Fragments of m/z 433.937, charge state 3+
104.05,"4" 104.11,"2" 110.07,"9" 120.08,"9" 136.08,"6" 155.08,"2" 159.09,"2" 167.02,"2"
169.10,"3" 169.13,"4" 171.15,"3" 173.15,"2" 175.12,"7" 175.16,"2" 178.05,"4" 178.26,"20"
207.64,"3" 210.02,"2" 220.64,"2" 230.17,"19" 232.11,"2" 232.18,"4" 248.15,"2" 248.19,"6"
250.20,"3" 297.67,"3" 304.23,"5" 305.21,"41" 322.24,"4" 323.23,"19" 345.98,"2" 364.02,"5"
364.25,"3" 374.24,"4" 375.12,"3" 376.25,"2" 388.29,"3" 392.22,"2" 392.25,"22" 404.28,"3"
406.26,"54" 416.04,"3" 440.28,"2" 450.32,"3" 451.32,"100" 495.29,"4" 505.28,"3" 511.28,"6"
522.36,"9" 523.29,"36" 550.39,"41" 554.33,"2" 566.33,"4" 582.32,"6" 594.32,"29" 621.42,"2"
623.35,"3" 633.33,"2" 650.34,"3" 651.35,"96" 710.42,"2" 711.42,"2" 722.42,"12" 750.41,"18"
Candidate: [TMTpro]-SMAGVVK[TMTpro] 99%
Mods: a TMTpro tag on the N-terminus and a TMTpro tag on K7
Intensity explained: 61%
Observed mass: 1298.789 Da
Assigned peaks:
104.05,"4"[Imm-M] 104.11,"2"[unknown] 110.07,"9"[unknown] 120.08,"9"[unknown] 136.08,"6"[unknown] 155.08,"2"[unknown] 159.09,"2"[unknown] 167.02,"2"[unknown]
169.10,"3"[unknown] 169.13,"4"[unknown] 171.15,"3"[unknown] 173.15,"2"[unknown] 175.12,"7"[unknown] 175.16,"2"[unknown] 178.05,"4"[unknown] 178.26,"20"[unknown]
207.64,"3"[unknown] 210.02,"2"[unknown] 220.64,"2"[unknown] 230.17,"19"[unknown] 232.11,"2"[unknown] 232.18,"4"[unknown] 248.15,"2"[unknown] 248.19,"6"[unknown]
250.20,"3"[unknown] 297.67,"3"[unknown] 304.23,"5"[unknown] 305.21,"41"[cleaved tag] 322.24,"4"[unknown] 323.23,"19"[unknown] 345.98,"2"[unknown] 364.02,"5"[unknown]
364.25,"3"[a1] 374.24,"4"[unknown] 375.12,"3"[unknown] 376.25,"2"[unknown] 388.29,"3"[unknown] 392.22,"2"[unknown] 392.25,"22"[b1] 404.28,"3"[unknown]
406.26,"54"[unknown] 416.04,"3"[unknown] 440.28,"2"[unknown] 450.32,"3"[unknown] 451.32,"100"[y1] 495.29,"4"[a2] 505.28,"3"[b2-H2O] 511.28,"6"[unknown]
522.36,"9"[unknown] 523.29,"36"[b2] 550.39,"41"[y2] 554.33,"2"[unknown] 566.33,"4"[a3] 582.32,"6"[unknown] 594.32,"29"[b3] 621.42,"2"[unknown]
623.35,"3"[a4] 633.33,"2"[b4-H2O] 650.34,"3"[unknown] 651.35,"96"[b4] 710.42,"2"[unknown] 711.42,"2"[unknown] 722.42,"12"[a5] 750.41,"18"[b5]

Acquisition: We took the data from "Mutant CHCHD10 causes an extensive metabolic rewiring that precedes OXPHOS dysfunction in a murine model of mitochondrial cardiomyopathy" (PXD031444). Sample origin: Mus musculus. Sample conditions: material: heart. Protease: trypsin. For these measurements the instrument was Orbitrap Fusion Lumos and fragmentation was done by HCD.